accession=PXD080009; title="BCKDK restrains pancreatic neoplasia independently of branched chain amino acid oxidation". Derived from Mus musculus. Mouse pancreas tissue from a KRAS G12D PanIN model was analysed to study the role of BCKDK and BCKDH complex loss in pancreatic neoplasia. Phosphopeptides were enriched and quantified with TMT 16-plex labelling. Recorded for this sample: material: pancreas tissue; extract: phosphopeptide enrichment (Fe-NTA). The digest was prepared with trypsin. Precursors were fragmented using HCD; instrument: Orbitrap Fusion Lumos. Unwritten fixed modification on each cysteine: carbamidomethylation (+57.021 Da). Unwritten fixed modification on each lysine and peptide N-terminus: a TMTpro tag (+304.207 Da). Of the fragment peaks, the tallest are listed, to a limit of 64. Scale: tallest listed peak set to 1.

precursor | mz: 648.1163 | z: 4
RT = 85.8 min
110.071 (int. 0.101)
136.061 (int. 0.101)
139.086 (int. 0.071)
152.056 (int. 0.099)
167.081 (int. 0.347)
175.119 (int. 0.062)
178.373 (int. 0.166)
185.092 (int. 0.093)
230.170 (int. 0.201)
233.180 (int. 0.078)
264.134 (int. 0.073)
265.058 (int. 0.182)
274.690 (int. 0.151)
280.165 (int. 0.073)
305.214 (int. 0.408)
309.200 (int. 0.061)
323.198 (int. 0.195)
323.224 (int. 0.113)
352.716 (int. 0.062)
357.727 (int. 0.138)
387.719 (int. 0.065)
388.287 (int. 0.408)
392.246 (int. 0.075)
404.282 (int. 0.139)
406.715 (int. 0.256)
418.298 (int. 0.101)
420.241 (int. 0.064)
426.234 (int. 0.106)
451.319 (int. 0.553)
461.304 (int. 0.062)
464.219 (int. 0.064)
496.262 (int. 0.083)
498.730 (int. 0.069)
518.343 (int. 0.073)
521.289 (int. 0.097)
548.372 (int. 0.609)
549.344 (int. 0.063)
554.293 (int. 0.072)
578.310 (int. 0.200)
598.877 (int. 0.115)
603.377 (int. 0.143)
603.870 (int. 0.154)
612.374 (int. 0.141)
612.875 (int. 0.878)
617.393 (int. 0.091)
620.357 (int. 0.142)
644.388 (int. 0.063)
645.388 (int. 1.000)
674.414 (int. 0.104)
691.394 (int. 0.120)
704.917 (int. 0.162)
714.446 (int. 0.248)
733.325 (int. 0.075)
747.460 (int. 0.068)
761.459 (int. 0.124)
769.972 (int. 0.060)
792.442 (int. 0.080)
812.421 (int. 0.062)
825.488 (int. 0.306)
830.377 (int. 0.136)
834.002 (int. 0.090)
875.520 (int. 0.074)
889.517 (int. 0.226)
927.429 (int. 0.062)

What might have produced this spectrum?
* SEGITKPSLQQPS(ph)PK - 0.99

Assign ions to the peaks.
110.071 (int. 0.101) ?
136.061 (int. 0.101) ?
139.086 (int. 0.071) ?
152.056 (int. 0.099) ?
167.081 (int. 0.347) internal PS-H2O
175.119 (int. 0.062) ?
178.373 (int. 0.166) ?
185.092 (int. 0.093) internal PS
230.170 (int. 0.201) ?
233.180 (int. 0.078) ?
264.134 (int. 0.073) ?
265.058 (int. 0.182) internal PS(ph)
274.690 (int. 0.151) y2²⁺
280.165 (int. 0.073) ?
305.214 (int. 0.408) cleaved tag
309.200 (int. 0.061) y3-H3PO4²⁺
323.198 (int. 0.195) ?
323.224 (int. 0.113) ?
352.716 (int. 0.062) ?
357.727 (int. 0.138) y4-H3PO4²⁺
387.719 (int. 0.065) ?
388.287 (int. 0.408) ?
392.246 (int. 0.075) b1
404.282 (int. 0.139) ?
406.715 (int. 0.256) y4²⁺
418.298 (int. 0.101) ?
420.241 (int. 0.064) ?
426.234 (int. 0.106) internal PSLQ
451.319 (int. 0.553) y1
461.304 (int. 0.062) ?
464.219 (int. 0.064) ?
496.262 (int. 0.083) ?
498.730 (int. 0.069) ?
518.343 (int. 0.073) ?
521.289 (int. 0.097) b2
548.372 (int. 0.609) y2
549.344 (int. 0.063) ?
554.293 (int. 0.072) internal PSLQQ
578.310 (int. 0.200) b3
598.877 (int. 0.115) ?
603.377 (int. 0.143) ?
603.870 (int. 0.154) b6-H2O²⁺
612.374 (int. 0.141) ?
612.875 (int. 0.878) b6²⁺
617.393 (int. 0.091) y3-H3PO4
620.357 (int. 0.142) ?
644.388 (int. 0.063) ?
645.388 (int. 1.000) ?
674.414 (int. 0.104) ?
691.394 (int. 0.120) b4
704.917 (int. 0.162) b8²⁺
714.446 (int. 0.248) y4-H3PO4
733.325 (int. 0.075) ?
747.460 (int. 0.068) ?
761.459 (int. 0.124) b9²⁺
769.972 (int. 0.060) ?
792.442 (int. 0.080) b5
812.421 (int. 0.062) y4
825.488 (int. 0.306) b10²⁺
830.377 (int. 0.136) ?
834.002 (int. 0.090) ?
875.520 (int. 0.074) ?
889.517 (int. 0.226) b11²⁺
927.429 (int. 0.062) ?

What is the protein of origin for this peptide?
Protein piccolo (Pclo, Q9QYX7), residues 200 to 214.

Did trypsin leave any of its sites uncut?
There are none.

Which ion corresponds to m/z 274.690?
The annotation at m/z 274.690 is y2²⁺, which stands for the last 2 residues (PK), charge 2+.